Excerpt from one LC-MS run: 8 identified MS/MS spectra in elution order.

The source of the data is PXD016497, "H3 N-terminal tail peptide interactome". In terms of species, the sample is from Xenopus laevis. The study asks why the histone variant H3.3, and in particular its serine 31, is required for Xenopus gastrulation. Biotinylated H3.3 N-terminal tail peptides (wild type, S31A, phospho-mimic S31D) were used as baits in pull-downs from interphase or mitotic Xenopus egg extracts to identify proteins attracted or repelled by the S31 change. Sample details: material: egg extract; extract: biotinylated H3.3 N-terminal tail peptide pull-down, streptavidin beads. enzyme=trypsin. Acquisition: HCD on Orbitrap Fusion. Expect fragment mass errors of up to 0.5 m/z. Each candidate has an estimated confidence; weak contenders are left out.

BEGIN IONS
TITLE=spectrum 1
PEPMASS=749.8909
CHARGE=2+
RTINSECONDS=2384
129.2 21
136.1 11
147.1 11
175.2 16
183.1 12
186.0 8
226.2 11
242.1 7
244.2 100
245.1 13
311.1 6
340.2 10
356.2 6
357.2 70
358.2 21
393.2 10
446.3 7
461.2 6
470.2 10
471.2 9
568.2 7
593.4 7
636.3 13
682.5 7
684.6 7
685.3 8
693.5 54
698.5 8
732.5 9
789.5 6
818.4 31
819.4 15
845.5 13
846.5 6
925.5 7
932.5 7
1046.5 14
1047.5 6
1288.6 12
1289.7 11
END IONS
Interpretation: LPGGQNNPQFSALR
Conf.: 99%
Fragment ions:
y1 175.2
a2 183.1
y4 446.3
y5 593.4
y13-H2O++ 684.6
y13++ 693.5
y7 818.4
y7 iso1 819.4
y8 932.5
y9 1046.5
y9 iso1 1047.5
y12 1288.6
y12 iso1 1289.7

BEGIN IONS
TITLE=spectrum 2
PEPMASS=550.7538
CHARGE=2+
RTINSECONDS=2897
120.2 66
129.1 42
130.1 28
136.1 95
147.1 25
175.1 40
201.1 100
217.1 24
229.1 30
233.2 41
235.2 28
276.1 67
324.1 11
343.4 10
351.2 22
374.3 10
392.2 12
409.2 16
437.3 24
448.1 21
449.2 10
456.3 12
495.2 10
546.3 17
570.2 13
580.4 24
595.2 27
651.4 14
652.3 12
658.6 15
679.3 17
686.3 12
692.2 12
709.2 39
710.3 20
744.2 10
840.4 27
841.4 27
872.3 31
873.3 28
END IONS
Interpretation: DLYNFGDTR
Conf.: 99%
Fragment ions:
imm F 120.2
imm Y 136.1
y1 175.1
a2 201.1
b2 229.1
y2 276.1
b3 392.2
y4 448.1
y5 595.2
b6-H2O or y6-NH3 692.2
y6 709.2
y7 872.3

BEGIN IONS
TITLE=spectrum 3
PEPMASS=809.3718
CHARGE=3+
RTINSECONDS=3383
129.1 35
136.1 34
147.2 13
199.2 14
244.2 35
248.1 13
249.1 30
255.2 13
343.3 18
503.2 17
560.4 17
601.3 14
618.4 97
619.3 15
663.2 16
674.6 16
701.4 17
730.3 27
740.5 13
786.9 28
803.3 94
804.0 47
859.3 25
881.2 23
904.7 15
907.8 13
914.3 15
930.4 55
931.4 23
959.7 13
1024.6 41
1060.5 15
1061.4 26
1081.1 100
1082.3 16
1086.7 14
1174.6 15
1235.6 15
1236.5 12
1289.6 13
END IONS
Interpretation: QHLMDRLQDDLMAEEEEAPR
Conf.: 99%
Fragment ions:
b2-H2O 248.1
b2-NH3 249.1
y2-NH3 255.2
y3 343.3
y5 601.3
y6 730.3
precursor-H2O+++ 803.3
y7 859.3
y8 930.4
y8 iso1 931.4
y17++ 1024.6
y9 1061.4
y18++ 1081.1
y10 1174.6
y11 1289.6

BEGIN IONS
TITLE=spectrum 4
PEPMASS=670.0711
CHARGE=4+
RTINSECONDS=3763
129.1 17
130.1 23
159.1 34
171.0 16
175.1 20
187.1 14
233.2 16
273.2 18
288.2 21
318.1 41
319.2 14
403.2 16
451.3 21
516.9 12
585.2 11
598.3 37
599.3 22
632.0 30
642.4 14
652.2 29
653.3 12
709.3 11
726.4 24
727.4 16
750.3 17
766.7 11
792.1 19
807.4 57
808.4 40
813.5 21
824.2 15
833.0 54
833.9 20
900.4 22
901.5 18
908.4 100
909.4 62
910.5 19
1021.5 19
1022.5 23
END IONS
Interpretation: SVTIHDQHNTEWTDLSSQFYLR
Conf.: 99%
Fragment ions:
imm W 159.1
y1 175.1
b2 187.1
y2 or b3 288.2
y3 451.3
b9++ 516.9
y4 598.3
b11++ 632.0
y5 726.4
y6 813.5
b14++ 833.0
y7 or b8-H2O 900.4

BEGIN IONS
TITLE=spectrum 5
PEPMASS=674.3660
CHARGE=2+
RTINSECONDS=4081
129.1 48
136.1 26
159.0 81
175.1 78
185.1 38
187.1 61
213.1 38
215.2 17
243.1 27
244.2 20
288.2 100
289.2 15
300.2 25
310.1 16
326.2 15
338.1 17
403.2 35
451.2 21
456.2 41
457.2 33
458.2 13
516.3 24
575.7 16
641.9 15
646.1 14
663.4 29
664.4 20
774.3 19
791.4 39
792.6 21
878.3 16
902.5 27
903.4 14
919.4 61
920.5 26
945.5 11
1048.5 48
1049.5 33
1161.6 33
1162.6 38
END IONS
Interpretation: SVLEQQFIDLR
Conf.: 99%
Fragment ions:
a2 159.0
y1 175.1
b2 187.1
y2 288.2
b3 300.2
y3 403.2
y7-H2O++ 451.2
y4 516.3
y5 663.4
y6-NH3 774.3
y6 791.4
y6 iso1 792.6
y7-NH3 902.5
y7-NH3 iso1 903.4
y7 919.4
y7 iso1 920.5
b8 945.5
y8 1048.5
y8 iso1 1049.5
y9 1161.6

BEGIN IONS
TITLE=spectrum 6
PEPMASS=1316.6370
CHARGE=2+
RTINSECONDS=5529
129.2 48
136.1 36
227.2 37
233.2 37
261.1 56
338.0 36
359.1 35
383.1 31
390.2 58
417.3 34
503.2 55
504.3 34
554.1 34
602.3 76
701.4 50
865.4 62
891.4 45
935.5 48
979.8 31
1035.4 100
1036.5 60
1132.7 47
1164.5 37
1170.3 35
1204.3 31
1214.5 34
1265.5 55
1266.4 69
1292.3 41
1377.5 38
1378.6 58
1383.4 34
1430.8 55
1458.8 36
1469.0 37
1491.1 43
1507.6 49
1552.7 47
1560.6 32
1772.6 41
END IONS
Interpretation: FLLESAAETYELTEGSSSDVLQSR
Conf.: 90%
Fragment ions:
imm Y 136.1
a2 233.2
b2 261.1
y3 390.2
y4 or b4 503.2
y5 602.3
y8 891.4
y10 1035.4
y10 iso1 1036.5
y11 1164.5
y12 1265.5
y13 1378.6
y14 1507.6

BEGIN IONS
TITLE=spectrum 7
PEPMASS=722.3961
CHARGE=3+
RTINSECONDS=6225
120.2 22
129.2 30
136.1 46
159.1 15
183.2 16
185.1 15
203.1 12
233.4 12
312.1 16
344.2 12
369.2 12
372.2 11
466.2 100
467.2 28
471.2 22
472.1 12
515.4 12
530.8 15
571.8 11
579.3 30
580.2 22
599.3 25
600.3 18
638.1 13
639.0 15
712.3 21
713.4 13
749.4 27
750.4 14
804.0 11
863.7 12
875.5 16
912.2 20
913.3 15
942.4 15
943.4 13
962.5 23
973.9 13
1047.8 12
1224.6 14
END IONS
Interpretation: AGSGVVAWDVPITYGILPPPR
Conf.: 99%
Fragment ions:
b2 129.2
imm Y 136.1
imm W 159.1
y3++ 185.1
y3 369.2
b5 372.2
y4 466.2
y4 iso1 467.2
b6 471.2
y5 579.3
y7 749.4
y7 iso1 750.4
b10 942.4
y20++ 1047.8

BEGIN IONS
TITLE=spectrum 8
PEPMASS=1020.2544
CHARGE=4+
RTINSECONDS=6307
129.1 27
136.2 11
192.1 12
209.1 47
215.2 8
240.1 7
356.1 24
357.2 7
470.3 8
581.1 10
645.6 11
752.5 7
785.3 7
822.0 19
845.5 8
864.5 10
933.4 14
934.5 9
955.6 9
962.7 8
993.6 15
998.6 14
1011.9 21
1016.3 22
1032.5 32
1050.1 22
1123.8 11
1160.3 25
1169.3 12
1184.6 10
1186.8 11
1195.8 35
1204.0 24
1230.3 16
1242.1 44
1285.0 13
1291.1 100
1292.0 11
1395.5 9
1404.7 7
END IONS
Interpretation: AHFNMDESGLLTLDRVEAVFETVVDEKPEQESTLTK
Conf.: 90%
Fragment ions:
y1-H2O 129.1
b2 209.1
b3 356.1
b3 iso1 357.2
b4 470.3
y10++ 581.1
y11++ 645.6
y13++ 752.5
y9 1032.5
b19++ 1050.1
b20++ 1123.8
y10 or y31+++ 1160.3
y32+++ 1204.0
y33+++ 1242.1
y34+++ 1291.1
b25++ 1395.5
y12 1404.7